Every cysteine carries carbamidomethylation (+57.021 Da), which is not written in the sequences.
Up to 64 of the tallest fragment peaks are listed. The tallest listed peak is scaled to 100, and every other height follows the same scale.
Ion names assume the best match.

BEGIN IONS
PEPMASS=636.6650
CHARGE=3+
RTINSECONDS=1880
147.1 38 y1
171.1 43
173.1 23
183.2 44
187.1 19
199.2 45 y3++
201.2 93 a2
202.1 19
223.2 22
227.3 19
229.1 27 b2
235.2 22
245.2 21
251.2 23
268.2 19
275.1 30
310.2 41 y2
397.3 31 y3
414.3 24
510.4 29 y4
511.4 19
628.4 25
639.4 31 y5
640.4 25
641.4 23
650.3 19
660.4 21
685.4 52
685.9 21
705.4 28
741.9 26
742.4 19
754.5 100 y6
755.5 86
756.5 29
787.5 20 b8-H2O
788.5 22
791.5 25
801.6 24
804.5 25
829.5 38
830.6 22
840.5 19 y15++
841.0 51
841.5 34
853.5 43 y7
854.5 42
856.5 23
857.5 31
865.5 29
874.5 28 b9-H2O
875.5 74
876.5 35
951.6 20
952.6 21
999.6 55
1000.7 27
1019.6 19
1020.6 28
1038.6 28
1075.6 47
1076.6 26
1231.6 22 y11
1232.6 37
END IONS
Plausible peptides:
1. EVVVLHGASYVDELSYK | secure
Modified residues: none; Elemental formula: C87H134N20O28; Precursor error: +2.9 ppm; Bond coverage: 9 of 16; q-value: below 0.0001; Protein match: Oxidoreductase FAD/NAD(P)-binding domain protein (Nmar_0267, A9A335); Order not shown by the fragments: E1-V2, V3-H6, G7-Y10

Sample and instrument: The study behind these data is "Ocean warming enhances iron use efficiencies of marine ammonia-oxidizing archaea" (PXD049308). Sample from Nitrosopumilus maritimus SCM1. Mid-exponential cells; proteins extracted by modified bead-beating method, trypsin digested; LC-MS/MS on Dionex nanoLC coupled to Thermo Orbitrap Fusion. Recorded for this sample: strain: SCM1; material: whole cells; medium: trace metal clean medium with 1 mM ammonia. Peptides were produced with trypsin as the protease. Measured on Orbitrap Fusion. MS2 resolution: low (0.5 m/z tolerance).